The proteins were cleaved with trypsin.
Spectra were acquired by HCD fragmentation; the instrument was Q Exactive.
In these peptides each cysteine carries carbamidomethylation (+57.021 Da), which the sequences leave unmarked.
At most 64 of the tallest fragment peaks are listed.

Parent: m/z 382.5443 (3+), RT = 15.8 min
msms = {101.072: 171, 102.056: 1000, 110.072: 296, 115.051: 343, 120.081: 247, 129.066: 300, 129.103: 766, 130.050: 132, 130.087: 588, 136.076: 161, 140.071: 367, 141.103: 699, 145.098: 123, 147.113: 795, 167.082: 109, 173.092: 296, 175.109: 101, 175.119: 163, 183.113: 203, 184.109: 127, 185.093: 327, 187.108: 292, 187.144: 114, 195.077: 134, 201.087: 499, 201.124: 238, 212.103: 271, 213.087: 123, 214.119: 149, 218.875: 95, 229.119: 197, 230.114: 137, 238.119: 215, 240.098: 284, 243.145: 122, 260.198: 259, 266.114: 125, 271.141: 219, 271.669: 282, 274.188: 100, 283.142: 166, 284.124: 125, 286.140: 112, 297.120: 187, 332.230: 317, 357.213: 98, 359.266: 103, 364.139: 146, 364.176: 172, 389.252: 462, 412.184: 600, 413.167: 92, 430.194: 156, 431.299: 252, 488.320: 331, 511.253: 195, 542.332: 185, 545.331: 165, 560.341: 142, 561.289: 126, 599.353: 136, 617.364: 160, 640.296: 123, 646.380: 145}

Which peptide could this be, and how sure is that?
{"QTAEVEVK[+114.0429]K": "99%"}

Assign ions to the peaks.
101.072 (a(1)) | 102.056 (imm(E)) | 129.103 (y(1)-H2O) | 130.087 (y(1)-NH3) | 147.113 (y(1)) | 212.103 (b(2)-H2O) | 213.087 (b(2)-NH3) | 230.114 (b(2)) | 283.142 (b(3)-H2O) | 284.124 (b(3)-NH3) | 389.252 (y(2)) | 412.184 (b(4)-H2O) | 413.167 (b(4)-NH3) | 430.194 (b(4)) | 488.320 (y(3)) | 511.253 (b(5)-H2O) | 599.353 (y(4)-H2O) | 617.364 (y(4)) | 640.296 (b(6)-H2O)

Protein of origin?
Intermembrane lipid transfer protein VPS13A (VPS13A, Q96RL7), residues 403 to 411.

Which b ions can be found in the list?
b2 and b4.

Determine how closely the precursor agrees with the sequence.
Calc. m/z 382.5435, error +2.0 ppm.